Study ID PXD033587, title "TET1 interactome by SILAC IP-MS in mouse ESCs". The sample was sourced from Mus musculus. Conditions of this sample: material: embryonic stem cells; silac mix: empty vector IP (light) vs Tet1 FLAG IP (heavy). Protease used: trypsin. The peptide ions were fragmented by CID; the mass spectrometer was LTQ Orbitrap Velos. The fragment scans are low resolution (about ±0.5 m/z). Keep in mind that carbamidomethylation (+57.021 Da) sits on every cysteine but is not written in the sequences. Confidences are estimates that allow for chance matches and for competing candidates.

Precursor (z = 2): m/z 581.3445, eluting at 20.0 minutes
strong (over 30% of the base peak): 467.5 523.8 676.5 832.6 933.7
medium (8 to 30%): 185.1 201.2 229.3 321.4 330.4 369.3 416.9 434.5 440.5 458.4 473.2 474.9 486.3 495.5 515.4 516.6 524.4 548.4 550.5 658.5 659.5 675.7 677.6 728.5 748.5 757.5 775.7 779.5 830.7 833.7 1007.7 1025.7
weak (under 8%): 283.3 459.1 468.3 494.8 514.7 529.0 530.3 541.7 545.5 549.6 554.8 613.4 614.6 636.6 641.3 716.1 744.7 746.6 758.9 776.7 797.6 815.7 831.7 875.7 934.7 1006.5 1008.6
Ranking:
  DLTGVQNLR(+10.01)K(+8.01) (prob. 0.99)
Chemical formula: C36[13C]12H86N10[15N]6O16; Theoretical neutral mass: 1160.6632 Da; Bond coverage: 9 of 9; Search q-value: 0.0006; Order not fixed by the main ion series: none
Assigned peaks: {"321.4": "y2", "434.5": "y3", "548.4": "y4", "676.5": "y5", "775.7": "y6", "832.6": "y7", "416.9": "y7 2+", "933.7": "y8", "467.5": "y8 2+", "523.8": "y9 2+", "229.3": "b2", "330.4": "b3", "486.3": "b5", "728.5": "b7", "1007.7": "b9", "658.5": "y5-H2O", "659.5": "y5-NH3", "369.3": "b4-H2O", "201.2": "a2", "458.4": "a5 or y8-H2O 2+", "549.6": "y4 isotope", "677.6": "y5 isotope", "776.7": "y6 isotope", "833.7": "y7 isotope", "934.7": "y8 isotope", "1008.6": "b9 isotope"}